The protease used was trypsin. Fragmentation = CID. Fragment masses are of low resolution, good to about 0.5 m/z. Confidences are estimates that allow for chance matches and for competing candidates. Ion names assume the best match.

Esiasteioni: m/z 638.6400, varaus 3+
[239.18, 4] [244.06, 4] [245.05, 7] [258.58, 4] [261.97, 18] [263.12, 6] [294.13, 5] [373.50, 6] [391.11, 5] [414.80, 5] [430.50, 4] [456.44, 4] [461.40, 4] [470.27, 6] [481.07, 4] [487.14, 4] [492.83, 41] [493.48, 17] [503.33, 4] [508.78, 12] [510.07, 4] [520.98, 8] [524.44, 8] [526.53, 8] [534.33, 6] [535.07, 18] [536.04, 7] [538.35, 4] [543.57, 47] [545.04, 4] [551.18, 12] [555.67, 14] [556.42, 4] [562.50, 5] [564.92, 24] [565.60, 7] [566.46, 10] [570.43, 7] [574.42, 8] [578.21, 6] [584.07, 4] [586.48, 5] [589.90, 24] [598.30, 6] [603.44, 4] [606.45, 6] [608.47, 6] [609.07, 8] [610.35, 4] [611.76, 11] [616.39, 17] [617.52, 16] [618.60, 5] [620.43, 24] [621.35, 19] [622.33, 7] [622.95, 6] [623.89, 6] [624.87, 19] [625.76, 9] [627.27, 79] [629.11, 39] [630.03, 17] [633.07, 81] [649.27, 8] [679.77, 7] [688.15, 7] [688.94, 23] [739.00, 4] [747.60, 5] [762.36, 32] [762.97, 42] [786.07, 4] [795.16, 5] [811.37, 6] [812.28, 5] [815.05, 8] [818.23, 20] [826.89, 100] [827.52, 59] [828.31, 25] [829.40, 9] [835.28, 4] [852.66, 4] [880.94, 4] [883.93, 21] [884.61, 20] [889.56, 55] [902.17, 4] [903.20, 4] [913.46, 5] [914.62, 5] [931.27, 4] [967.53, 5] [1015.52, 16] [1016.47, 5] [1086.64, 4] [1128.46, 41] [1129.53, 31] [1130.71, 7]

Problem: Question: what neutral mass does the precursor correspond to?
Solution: It comes to 1912.898 Da, via (m/z − 1.00728) × 3.

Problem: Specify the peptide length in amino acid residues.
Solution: Peptide length = 15 residues.

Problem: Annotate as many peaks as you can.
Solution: y4+ = 503.33 | y5+ = 616.39 | y7++ = 414.80 | y8++ = 492.83 | y10++ = 624.87 | y11++ = 688.94 | y12++ = 762.36 | y12+++ = 508.78 | y13++ = 826.89 | y14++ = 883.93 | y14+++ = 589.90 | b2+ = 261.97 | b3+ = 391.11 | b14++ = 884.61 | y9++ or b8++ = 543.57 | prec-H2O+++ = 633.07

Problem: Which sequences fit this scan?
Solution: FNEM[Oxidation]QYTRPDIEQVK
Confidence: very high, 99%

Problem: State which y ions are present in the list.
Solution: y4, y5, y7, y8, y10, y11, y12, y13 and y14.

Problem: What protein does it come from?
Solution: Oligoendopeptidase, M3 family (SAMN02745229_00297, A0A1M5QFM5, Butyrivibrio fibrisolvens), residues 3 to 17.

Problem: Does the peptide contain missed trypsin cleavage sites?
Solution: No site was missed.